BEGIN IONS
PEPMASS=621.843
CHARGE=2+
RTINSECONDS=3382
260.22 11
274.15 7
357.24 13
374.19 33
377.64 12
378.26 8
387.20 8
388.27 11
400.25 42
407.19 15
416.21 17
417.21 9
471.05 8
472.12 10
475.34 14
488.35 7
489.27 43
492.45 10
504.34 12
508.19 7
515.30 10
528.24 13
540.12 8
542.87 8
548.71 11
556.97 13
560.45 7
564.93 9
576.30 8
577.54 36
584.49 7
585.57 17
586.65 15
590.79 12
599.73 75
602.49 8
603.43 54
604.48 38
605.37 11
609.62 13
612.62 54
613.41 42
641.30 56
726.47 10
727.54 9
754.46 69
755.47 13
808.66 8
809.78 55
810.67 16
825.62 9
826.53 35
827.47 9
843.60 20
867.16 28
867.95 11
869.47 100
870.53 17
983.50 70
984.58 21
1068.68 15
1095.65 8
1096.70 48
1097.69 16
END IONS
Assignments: y2 (260.22), y3 (374.19), y4 (489.27), y5 (602.49), y7 (843.60), y9²⁺ (515.30), b3 (400.25), b4 (528.24), b5 (641.30), b6 (754.46), b7 (869.47), b8 (983.50), b8²⁺ (492.45), b9 (1096.70), y3-NH3 (357.24), y5-H2O (584.49), a6 (726.47), p-H2O²⁺ (612.62), b6 isotope (755.47), b7 isotope (870.53), b8 isotope (984.58), b9 isotope (1097.69)
Putative peptide: (cam)-RADQLIDNIK (55%); RAD(cam)QLIDNIK (15%)
Too few site-determining ions to place the modification firmly.
Measured neutral mass: 1241.671 Da

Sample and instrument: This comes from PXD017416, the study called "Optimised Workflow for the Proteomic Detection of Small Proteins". Origin (species): Bacillus subtilis subsp. subtilis str. 168. Conditions of this sample: strain: 168 trp+; material: cells; extract: trypsin digest; method: LTQ Orbitrap Elite, CID. Proteins were digested with trypsin. The fragmentation method was CID. Fragment m/z values are accurate only to about 0.5.